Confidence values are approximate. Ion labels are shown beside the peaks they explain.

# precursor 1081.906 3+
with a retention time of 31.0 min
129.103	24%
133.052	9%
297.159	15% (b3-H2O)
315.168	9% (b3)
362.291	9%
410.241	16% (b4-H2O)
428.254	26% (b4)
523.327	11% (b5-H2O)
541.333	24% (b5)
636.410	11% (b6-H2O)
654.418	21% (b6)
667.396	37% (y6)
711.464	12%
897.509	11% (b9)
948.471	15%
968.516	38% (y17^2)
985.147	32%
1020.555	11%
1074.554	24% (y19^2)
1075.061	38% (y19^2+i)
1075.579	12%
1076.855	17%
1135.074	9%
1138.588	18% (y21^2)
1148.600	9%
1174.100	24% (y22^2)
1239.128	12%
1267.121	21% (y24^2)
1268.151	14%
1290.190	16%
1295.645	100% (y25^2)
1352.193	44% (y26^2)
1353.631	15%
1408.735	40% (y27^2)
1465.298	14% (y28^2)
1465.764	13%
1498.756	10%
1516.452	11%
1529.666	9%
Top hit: EGKLLLGGEAGAPDGYYVRPTIFGDVPPQAR
How sure: 90%
PTMs: none
Calculated mass: 3242.6724 Da
Intensity explained: 68%
Precursor neutral mass: 3242.696 Da
Residues whose order the peaks leave open: E1-K3, G8-E9, G11-A12, P13-D14, G15-D25, V26-R31

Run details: The sample originates from Acididesulfobacillus acetoxydans. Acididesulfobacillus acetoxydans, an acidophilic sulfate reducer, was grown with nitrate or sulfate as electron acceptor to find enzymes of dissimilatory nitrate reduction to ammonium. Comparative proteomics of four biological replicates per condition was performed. Conditions of this sample: strain: DSM 29876; material: cells; medium: anoxic basal medium with glycerol and yeast extract; time: mid-exponential phase; treatment: nitrate as electron acceptor (20 mM nitrate). Protease for the digest: trypsin. Instrument: Orbitrap Exploris 480, HCD.